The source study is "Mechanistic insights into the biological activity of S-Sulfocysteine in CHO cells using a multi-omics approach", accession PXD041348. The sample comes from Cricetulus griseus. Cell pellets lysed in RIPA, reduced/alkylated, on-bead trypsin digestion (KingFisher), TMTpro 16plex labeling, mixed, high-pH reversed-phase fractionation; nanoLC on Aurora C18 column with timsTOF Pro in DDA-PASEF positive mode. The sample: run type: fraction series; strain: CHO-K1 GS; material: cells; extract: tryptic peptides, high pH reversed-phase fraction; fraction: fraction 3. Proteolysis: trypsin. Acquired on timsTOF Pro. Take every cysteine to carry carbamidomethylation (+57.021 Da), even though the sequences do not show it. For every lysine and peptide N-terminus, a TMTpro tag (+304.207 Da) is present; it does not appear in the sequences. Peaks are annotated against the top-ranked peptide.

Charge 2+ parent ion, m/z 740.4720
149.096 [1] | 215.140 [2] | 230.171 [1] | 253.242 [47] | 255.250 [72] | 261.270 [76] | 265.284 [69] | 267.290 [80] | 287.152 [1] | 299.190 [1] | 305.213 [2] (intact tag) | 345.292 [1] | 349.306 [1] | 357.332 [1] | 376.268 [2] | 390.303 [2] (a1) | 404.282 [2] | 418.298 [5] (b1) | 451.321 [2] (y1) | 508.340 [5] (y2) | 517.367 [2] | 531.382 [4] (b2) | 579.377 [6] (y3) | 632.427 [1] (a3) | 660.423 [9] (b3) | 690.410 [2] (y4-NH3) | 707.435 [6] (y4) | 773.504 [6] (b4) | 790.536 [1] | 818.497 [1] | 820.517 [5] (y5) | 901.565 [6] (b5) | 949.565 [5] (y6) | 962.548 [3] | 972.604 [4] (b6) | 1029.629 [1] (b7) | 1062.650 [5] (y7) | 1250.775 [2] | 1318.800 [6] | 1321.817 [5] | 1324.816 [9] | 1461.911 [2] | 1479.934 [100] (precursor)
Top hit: LLELQAGK (90%)
PTMs: only the fixed ones
Molecular formula: C55[13C]14H120N12[15N]4O18
Calculated mass: 1478.9318 Da
Bond coverage: 7 of 7
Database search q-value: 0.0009
Observed mass: 1478.929 Da
Order not fixed by the main ion series: none